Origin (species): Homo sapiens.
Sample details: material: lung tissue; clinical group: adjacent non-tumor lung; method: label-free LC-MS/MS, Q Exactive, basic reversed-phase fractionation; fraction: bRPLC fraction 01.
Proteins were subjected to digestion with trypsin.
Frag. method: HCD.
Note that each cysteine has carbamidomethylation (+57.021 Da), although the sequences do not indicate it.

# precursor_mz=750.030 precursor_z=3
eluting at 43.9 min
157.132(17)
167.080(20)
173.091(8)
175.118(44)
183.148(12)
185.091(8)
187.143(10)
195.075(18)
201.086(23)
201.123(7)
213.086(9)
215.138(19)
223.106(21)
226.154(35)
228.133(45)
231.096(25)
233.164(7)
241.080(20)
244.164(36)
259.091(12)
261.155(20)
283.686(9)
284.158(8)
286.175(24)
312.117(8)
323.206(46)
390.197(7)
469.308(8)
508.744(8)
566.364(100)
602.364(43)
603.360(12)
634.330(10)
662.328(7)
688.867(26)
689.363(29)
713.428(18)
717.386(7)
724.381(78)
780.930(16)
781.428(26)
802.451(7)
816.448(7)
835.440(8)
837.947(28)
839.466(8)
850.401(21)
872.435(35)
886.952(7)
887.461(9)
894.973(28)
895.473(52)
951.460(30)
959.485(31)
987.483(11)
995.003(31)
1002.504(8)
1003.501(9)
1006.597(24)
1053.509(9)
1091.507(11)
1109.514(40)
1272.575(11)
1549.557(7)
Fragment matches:
175.118  y1+
231.096  a2+
241.080  b2-H2O+
259.091  b2+
286.175  internal ATL
312.117  b3-H2O+
602.364  y6+
688.867  y13++
689.363  y13++ isotope
717.386  y7+
724.381  y14++
780.930  y15++
781.428  y15++ isotope
816.448  y8+
837.947  y16++
894.973  y17++
895.473  y17++ isotope
959.485  y18++
995.003  y19++
1002.504  y10+
1003.501  y10+ isotope
Proposed peptide: EEAENNLAAFRADVDAATLAR via the M+1 peak
P(correct): 0.80
Alternative assignments: EEAEN[Deamidated]NLAAFRADVDAATLAR 0.05
Source protein: Desmin (DES, P17661) | Location: 202-222 | Precursor neutral mass: 2247.068 Da (M+1 peak)